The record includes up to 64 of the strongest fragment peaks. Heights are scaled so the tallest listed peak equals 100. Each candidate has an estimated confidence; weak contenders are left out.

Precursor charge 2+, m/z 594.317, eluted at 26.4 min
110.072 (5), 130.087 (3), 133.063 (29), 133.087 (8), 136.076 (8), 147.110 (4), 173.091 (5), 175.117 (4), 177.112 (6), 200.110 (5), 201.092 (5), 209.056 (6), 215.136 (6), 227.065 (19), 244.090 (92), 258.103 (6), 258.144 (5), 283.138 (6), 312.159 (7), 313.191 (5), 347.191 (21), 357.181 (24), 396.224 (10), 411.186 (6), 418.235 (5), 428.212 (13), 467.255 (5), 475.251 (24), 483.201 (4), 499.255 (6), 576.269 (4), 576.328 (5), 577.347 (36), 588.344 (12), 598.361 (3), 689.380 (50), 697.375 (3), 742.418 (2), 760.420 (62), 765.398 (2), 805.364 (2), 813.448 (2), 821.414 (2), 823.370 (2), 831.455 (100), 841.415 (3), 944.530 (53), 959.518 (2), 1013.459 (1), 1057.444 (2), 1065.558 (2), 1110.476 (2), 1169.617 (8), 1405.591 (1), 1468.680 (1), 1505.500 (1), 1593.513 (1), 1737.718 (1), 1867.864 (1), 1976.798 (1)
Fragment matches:
y1+: 147.110
y3+: 347.191
y4+: 418.235
y5+: 475.251
y6+: 588.344
y7+: 689.380
y8+: 760.420
y9+: 831.455
y10+: 944.530
b2+: 244.090
b3+: 357.181
b4+: 428.212
b5+: 499.255
y1-NH3+: 130.087
y2-H2O+: 258.144
y8-H2O+: 742.418
y9-H2O+: 813.448
b2-NH3+: 227.065
b4-NH3+: 411.186
int. AT: 173.091
Possible identities: {"DQLAATLGAAEK": "near certain"}
Modified residues: none
Formula: C50H86N14O19
Share of listed intensity explained: 70%

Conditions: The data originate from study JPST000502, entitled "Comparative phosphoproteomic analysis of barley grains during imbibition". Enzyme: trypsin. Measured on TripleTOF 5600.